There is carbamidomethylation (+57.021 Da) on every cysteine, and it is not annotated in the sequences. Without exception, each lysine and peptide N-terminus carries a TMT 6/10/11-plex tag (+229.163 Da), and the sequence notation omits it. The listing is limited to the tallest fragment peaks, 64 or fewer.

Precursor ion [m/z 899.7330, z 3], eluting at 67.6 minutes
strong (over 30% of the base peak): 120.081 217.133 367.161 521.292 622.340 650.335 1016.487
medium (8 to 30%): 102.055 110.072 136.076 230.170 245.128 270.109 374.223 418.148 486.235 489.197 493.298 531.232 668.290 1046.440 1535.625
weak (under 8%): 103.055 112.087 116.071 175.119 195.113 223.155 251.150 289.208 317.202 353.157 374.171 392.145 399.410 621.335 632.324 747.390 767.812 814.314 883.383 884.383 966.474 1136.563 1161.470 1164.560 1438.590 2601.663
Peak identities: y1 +R = 175.119; y2 +Y(+79.97) = 418.148; y3 +I = 531.232; y4 +H = 668.290; y6 +SQ = 883.383; y7 +Y = 1046.440; y8 +D = 1161.470; b1 +S = 317.202; b2 +G = 374.223; b3 +F = 521.292; b4 +E = 650.335; b5 +P = 747.390; b8 +PGD = 1016.487; b4-H2O = 632.324; a1 = 289.208; a3 = 493.298; a4 = 622.340; internal PP = 195.113; internal FP-CO = 217.133; internal HI-CO = 223.155; internal FP = 245.128; internal HI = 251.150; internal PGD = 270.109; internal SQH = 353.157; internal PPGD = 367.161; internal FEP = 374.171; internal FED = 392.145; internal PFED = 489.197; imm. E = 102.055; imm. H = 110.072; imm. R-NH3 = 112.087; imm. F = 120.081; imm. Y = 136.076; cleaved tag = 230.170
Likeliest peptide: SGFEPPGDFPFEDYSQHIY(+79.97)R (prob. 0.99)
Monoisotopic mass: 2696.1787 Da; Precursor error: -0.6 ppm; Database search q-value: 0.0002; Protein's organism: Homo sapiens

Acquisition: The sample comes from Homo sapiens. The study examines tyrosine kinase signaling networks downstream of HER2 inhibition in HER2-positive breast cancer cells, using a HER2-targeting DARPin, to look for a common adaptive response program. Phosphotyrosine peptides were enriched and quantified label-free by LC-MS. Recorded for this sample: material: epithelial cells; health: HER2-positive breast cancer; extract: phosphotyrosine immunoprecipitation and IMAC phosphopeptide enrichment. Protease for the digest: trypsin. Recorded with HCD fragmentation (instrument: Q Exactive).